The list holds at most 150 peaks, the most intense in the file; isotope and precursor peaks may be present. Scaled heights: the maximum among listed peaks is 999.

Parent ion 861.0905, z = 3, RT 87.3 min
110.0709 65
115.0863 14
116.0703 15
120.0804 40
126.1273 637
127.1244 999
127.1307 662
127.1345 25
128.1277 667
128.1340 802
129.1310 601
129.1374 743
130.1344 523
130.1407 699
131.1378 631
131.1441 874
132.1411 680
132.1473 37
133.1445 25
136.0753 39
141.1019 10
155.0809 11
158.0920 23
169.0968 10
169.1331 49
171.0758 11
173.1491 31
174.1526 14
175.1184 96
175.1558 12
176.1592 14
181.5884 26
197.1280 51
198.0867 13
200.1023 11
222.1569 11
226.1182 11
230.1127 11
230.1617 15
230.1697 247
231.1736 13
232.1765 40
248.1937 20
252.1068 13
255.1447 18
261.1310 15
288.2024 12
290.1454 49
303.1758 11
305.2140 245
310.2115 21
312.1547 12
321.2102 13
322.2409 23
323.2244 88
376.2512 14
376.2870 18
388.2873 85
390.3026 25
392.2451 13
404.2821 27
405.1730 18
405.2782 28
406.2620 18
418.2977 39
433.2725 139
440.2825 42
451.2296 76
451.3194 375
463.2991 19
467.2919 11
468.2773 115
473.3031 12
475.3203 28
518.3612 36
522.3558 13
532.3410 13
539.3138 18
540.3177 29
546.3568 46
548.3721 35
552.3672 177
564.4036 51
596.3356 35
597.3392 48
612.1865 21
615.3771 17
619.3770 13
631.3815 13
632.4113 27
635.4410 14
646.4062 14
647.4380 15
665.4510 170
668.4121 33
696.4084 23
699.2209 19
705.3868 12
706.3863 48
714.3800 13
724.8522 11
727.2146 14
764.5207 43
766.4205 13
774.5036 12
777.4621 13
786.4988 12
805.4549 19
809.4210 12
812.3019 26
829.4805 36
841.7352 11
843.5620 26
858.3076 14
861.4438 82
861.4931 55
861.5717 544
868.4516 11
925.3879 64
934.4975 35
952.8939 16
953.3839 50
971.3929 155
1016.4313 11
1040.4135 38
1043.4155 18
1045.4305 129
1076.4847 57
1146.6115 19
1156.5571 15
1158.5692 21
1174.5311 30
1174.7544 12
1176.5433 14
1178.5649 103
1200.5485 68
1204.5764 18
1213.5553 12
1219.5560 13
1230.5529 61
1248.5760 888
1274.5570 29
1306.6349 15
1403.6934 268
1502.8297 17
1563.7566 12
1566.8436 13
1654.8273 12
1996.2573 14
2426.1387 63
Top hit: (tmtpro)-QIC(cam)VEEDPC(cam)AC(cam)ESILK(tmtpro) with a sodium ion in place of a proton (+21.982 Da) (unlocalised), probability 90%
From protein: Matrilin-1 (Matn1, P51942); Precursor neutral mass: 2580.250 Da
Peak assignments:
reporter ion	127.1244
reporter ion	131.1441
reporter ion	128.1340
reporter ion	129.1374
reporter ion	130.1407
reporter ion	132.1411
reporter ion	128.1277
reporter ion	127.1307
reporter ion	126.1273
reporter ion	131.1378
reporter ion	129.1310
reporter ion	130.1344
y1	451.3194
y9	1403.6934
cleaved tag	305.2140
b1	433.2725
b7	1178.5649
y2	564.4036
b3	706.3863
b2	546.3568
y4	764.5207
reporter ion	132.1473
a2	518.3612
b5	934.4975
a1	405.2782
reporter ion	127.1345
reporter ion	133.1445
b4	805.4549
y7	1146.6115
y8	1306.6349
int(PC(cam)AC(cam)E(na)S)	727.2146
a4	777.4621

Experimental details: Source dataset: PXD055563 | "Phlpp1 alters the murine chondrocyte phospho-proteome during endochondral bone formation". The sample was taken from Mus musculus. Peptides were produced with trypsin as the protease. What were the spectra measured on? Orbitrap Fusion Lumos.